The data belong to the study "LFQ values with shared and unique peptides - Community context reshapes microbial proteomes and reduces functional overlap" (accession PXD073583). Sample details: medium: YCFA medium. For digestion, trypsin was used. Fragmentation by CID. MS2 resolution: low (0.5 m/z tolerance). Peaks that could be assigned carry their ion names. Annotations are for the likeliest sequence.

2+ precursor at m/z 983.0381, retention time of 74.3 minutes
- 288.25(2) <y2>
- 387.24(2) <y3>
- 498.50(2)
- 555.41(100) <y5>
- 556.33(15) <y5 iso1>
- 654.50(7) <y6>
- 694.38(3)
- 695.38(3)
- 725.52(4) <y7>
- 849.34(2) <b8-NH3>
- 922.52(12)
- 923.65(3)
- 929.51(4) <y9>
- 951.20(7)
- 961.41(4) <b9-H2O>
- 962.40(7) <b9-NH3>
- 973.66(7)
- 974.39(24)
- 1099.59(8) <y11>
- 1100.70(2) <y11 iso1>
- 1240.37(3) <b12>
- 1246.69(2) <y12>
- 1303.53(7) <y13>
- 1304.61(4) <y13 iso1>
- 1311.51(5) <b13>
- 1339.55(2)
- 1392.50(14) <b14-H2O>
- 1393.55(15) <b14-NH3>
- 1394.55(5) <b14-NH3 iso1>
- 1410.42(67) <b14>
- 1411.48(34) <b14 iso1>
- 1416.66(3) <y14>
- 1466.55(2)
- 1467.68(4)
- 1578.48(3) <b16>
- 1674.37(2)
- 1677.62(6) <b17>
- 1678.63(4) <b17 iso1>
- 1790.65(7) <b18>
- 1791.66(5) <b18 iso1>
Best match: LGYTNLGFLGGM(+15.99)AVPAVIR
Probability: 99%
Calculated mass: 1964.0554 Da
Precursor mass error: +3.2 ppm
Explained intensity: 83%
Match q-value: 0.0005
From protein: Basic membrane protein A (SAMN02745229_00491, A0A1M5T516)
Species: Butyrivibrio fibrisolvens
Neutral mass: 1964.062 Da